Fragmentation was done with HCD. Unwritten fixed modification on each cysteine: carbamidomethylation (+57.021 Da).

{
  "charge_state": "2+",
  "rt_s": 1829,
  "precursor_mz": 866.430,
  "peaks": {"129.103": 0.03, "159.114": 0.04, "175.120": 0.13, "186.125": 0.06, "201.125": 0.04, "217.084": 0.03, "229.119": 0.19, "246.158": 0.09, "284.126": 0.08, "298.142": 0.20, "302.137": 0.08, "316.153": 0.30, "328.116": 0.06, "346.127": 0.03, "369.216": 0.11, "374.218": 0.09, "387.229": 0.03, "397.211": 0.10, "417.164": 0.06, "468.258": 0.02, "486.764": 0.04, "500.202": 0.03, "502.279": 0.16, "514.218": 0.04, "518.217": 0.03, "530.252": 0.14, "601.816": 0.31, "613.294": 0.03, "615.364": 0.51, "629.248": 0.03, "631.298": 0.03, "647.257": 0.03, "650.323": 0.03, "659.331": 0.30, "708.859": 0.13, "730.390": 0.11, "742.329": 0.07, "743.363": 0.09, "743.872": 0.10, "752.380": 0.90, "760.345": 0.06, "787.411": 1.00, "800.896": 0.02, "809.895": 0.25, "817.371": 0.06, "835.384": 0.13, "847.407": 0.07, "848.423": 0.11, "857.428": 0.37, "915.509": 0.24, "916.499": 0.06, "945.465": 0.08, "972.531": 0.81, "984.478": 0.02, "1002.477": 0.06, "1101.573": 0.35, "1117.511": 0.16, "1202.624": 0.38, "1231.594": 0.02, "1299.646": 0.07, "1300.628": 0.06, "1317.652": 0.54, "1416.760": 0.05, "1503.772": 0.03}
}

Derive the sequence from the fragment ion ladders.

The neutral mass of the precursor (m/z 866.430, 2+) is 1730.845 Da.

In the y series, reading runs from the C-terminus and begins at water plus a proton (19.018):
y1 175.120: +156.102 = R
y2 246.158: +71.038 = A
y3 374.218: +128.060 = Q
y4 502.279: +128.061 = Q
y5 615.364: +113.085 = L/I
y6 730.390: +115.026 = D
y7 787.411: +57.021 = G
y8 915.509: +128.098 = K
y9 972.531: +57.022 = G
y10 1101.573: +129.042 = E
y11 1202.624: +101.051 = T
y12 1317.652: +115.028 = D
Remaining mass between the last y ion and MH+: 414.20 = a gap, not read here

Stepping through the b ions from the N-terminus, beginning from a proton (1.007):
b2 229.119: +228.112 = maybe D + L/I, or E + V, or M + P; order not shown
b3 316.153: +87.034 = S
b5 530.252: +214.099 = maybe D + V; order not shown
b6 631.298: +101.046 = T
b7 760.345: +129.047 = E
b8 817.371: +57.026 = G
b9 945.465: +128.094 = K
b10 1002.477: +57.012 = G
b11 1117.511: +115.034 = D

Between the cleavages of b 316.153 and y 1317.652, by the precursor mass: 99.05 = V

Putting the steps together: [228.112 Da]SVDTEGKGDLQQAR. This is not a full sequence. L stands for leucine or isoleucine, which have the same mass.

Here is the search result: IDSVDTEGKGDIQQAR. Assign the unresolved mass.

228.112: ID, 228.111 by calculation
Peptide mass: 1730.844 Da (calculated).

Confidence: near certain, 99%
Annotated peaks: {"787.411": "y7", "752.380": "y14^2", "972.531": "y9", "1317.652": "y12", "615.364": "y5", "1202.624": "y11", "857.428": "parent-H2O^2", "1101.573": "y10", "601.816": "y11^2", "316.153": "b3", "659.331": "y12^2", "809.895": "y15^2", "915.509": "y8", "298.142": "b3-H2O", "229.119": "b2", "502.279": "y4", "1117.511": "b11", "530.252": "b5", "708.859": "y13^2", "175.120": "y1", "730.390": "y6", "397.211": "b4-H2O", "743.872": "y14-NH3^2", "374.218": "y3", "246.158": "y2", "302.137": "int. DSV", "284.126": "int. DSV-H2O", "945.465": "b9", "1299.646": "y12-H2O", "742.329": "b7-H2O", "328.116": "int. DTE-H2O", "1300.628": "y12-NH3", "186.125": "int. GK", "417.164": "int. DSVD", "1002.477": "b10", "760.345": "b7", "817.371": "b8", "486.764": "y9^2", "201.125": "a2", "631.298": "b6", "346.127": "int. DTE", "613.294": "b6-H2O", "650.323": "y12-H2O^2", "217.084": "int. DT", "984.478": "b10-H2O", "800.896": "y15-H2O^2"}